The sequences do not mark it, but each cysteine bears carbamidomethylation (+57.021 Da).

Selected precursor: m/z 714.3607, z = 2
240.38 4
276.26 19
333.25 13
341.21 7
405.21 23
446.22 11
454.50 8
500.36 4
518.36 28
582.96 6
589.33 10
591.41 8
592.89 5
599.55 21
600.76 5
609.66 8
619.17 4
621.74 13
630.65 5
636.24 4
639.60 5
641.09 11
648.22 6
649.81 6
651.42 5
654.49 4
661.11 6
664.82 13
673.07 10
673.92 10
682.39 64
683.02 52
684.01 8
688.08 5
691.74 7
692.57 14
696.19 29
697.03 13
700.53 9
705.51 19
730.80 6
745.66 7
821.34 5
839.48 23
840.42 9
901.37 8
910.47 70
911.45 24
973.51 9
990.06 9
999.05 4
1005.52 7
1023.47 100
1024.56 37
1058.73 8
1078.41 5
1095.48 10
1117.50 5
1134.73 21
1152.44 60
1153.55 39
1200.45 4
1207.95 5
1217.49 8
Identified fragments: 333.25 [y3], 446.22 [y4], 839.48 [y7], 910.47 [y8], 1023.47 [y9], 641.09 [y11++], 405.21 [b3], 518.36 [b4], 589.33 [b5], 1095.48 [b9], 591.41 [y5-H2O], 821.34 [y7-H2O], 1005.52 [y9-H2O], 500.36 [b4-H2O], 1078.41 [b9-NH3], 276.26 [y2 or b2], 1134.73 [b10-H2O or y10-H2O], 1152.44 [y10 or b10], 705.51 [p-H2O++], 840.42 [y7 M+1], 911.45 [y8 M+1], 1024.56 [y9 M+1]
Interpretation: M(+15.99)KEIAETYLGEK
Match confidence: 0.99
Mods: oxidation on M1
Calculated monoisotopic mass: 1426.7014 Da
Error: +3.8 ppm
Intensity explained: 52%
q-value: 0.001
Precursor neutral mass: 1426.707 Da
Order not shown by the fragments: K2-E3, E6-Y8, G10-K12

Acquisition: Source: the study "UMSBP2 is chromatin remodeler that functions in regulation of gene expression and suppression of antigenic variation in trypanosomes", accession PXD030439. Source species: Trypanosoma brucei. Recorded for this sample: material: cell lysate; treatment: affinity pull-down with TbUMSBP2 bait; extract: high-salt eluate, SDS-PAGE gel band, tryptic digest. Peptides were generated by digestion with trypsin. Fragmentation by CID; spectra measured on LTQ Orbitrap. The fragment scans are low resolution (about ±0.5 m/z).